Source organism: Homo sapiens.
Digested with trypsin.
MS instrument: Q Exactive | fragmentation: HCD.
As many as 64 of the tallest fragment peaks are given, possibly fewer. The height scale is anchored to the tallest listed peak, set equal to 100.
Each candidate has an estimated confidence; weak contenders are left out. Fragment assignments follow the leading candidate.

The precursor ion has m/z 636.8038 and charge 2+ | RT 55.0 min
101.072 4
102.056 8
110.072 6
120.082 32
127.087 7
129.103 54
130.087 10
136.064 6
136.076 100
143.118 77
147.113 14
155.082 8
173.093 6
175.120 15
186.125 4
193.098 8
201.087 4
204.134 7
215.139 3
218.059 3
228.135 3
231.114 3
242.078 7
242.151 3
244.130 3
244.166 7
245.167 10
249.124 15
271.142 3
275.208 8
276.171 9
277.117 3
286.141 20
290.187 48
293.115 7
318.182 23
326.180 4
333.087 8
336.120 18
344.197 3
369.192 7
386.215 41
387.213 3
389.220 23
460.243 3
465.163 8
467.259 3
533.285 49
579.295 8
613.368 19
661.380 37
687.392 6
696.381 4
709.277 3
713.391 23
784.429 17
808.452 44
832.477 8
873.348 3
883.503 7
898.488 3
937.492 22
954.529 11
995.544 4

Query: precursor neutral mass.
The m/z less the proton mass (1.00728), all multiplied by 2, is 1271.593 Da.

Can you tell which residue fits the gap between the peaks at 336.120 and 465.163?
For a gap of 129.043, the match is glutamate (E), with residue mass 129.043.

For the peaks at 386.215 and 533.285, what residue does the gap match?
The gap equals 147.070 and corresponds to phenylalanine (F), which has a residue mass of 147.068.

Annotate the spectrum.
175.120 [y1] | 386.215 [y3] | 533.285 [y4] | 661.380 [y5] | 808.452 [y6] | 937.492 [y7] | 579.295 [y9++] | 336.120 [b3] | 465.163 [b4] | 369.192 [y3-NH3] | 460.243 [y7-H2O++] | 249.124 [int EF-CO] | 276.171 [int FK] | 277.117 [int EF] | 293.115 [int YE] | 102.056 [imm E] | 120.082 [imm F] | 136.076 [imm Y]

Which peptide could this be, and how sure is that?
DGYEFKFPNR [very high, 99%]

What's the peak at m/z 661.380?
It is y5 at m/z 661.380: the last 5 residues (KFPNR), charge 1+.